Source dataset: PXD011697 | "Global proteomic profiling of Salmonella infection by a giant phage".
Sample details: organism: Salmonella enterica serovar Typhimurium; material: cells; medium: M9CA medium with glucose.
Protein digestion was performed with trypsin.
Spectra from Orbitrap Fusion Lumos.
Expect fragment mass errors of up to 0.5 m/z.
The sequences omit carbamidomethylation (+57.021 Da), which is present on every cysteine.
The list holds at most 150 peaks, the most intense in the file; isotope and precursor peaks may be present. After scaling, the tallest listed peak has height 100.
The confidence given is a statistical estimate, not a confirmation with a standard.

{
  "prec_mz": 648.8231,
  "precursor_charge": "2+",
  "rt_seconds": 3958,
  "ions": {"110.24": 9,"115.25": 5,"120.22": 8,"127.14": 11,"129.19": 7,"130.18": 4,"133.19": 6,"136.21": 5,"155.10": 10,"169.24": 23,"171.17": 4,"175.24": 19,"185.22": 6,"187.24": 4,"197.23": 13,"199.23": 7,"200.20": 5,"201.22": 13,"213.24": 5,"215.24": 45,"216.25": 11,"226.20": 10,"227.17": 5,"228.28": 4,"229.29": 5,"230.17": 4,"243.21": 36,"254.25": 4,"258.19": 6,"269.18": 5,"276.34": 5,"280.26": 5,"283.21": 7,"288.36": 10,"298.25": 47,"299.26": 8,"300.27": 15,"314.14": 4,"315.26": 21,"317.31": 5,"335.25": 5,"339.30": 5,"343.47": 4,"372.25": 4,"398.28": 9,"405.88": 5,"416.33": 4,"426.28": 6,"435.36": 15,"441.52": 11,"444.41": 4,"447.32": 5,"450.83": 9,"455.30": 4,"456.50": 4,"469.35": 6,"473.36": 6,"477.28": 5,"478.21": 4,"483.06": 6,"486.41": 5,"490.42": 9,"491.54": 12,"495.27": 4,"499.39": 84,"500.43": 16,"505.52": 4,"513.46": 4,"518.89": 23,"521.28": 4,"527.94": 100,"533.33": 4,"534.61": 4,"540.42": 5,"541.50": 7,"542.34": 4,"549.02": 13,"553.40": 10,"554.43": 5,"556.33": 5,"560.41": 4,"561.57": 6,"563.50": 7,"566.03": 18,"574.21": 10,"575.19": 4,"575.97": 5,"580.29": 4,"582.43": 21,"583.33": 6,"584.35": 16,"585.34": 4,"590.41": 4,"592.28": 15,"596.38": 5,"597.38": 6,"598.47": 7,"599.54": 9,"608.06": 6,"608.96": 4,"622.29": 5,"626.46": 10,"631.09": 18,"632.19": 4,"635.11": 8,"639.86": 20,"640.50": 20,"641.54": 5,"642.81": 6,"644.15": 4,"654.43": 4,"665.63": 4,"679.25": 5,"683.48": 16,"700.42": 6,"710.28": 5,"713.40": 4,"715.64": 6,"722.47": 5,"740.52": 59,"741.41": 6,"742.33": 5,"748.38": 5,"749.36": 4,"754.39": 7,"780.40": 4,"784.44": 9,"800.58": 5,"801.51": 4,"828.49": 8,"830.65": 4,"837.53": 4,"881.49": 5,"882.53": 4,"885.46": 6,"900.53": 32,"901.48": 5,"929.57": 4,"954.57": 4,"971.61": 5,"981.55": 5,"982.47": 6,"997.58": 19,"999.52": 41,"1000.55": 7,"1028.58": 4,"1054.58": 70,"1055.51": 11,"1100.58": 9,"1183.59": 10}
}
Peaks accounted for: immonium F (120.22) | y1 (175.24) | a2 (215.24) | b2-17 (226.20) | b2 (243.21) | y2 (288.36) | b3 (300.27) | y3 (435.36) | y7^2+ (450.83) | y8^2+ (499.39) | y9^2+ (527.94) | y4 (582.43) | y4 isotope (583.33) | y10^2+ (592.28) | b6-18 (596.38) | precursor-18^2+ (639.86) | y5 (683.48) | y6-18 (722.47) | y6 (740.52) | y6 isotope (741.41) | y7 (900.53) | y7 isotope (901.48) | y8 (997.58) | y9 (1054.58) | y9 isotope (1055.51) | y10 (1183.59)
Suggested sequence: IEGPCGTFFIR, 0.99
Modified residues: only the fixed ones | Formula: C59H89N15O16S | Mass error: -1.2 ppm | Bond coverage: 10 of 10 | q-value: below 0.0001 | Observed mass: 1295.632 Da | Stretches of unproven order: none